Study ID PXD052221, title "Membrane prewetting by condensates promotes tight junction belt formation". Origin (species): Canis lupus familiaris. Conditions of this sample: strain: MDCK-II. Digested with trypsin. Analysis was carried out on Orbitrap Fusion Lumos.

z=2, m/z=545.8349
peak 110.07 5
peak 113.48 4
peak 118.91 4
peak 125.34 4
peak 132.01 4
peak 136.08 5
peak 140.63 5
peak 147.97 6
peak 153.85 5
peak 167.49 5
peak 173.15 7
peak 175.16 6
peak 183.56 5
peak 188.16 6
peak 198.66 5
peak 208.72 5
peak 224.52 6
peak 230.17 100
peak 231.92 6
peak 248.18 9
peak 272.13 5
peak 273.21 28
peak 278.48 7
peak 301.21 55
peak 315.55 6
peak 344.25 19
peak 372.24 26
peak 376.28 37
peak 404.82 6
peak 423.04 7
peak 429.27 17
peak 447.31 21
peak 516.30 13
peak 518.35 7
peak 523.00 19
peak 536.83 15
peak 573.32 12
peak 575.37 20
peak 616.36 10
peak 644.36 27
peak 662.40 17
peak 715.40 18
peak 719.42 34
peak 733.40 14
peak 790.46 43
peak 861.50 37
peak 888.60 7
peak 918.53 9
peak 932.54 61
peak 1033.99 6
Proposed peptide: (+229.16)-AAGSGAAK(+229.16)
Assignment confidence: almost certain, 99%
Could also be: n/a
Modified residues: a TMT 6/10/11-plex tag on the N-terminus and a TMT 6/10/11-plex tag on K8; Calculated monoisotopic mass: 1089.6548 Da; Backbone bonds with an ion: 7 of 7; Source protein: H1.5 linker histone, cluster member (H1-5, A0A8C0P557); Protein's organism: Canis lupus; Observed mass: 1089.655 Da
Annotation: 230.17: tag ion, 273.21: a1, 301.21: b1, 344.25: a2, 372.24: b2, 376.28: y1, 429.27: b3, 447.31: y2, 516.30: b4, 518.35: y3, 536.83: precursor-H2O++, 573.32: b5, 575.37: y4, 616.36: a6, 644.36: b6, 662.40: y5, 715.40: b7, 719.42: y6, 790.46: y7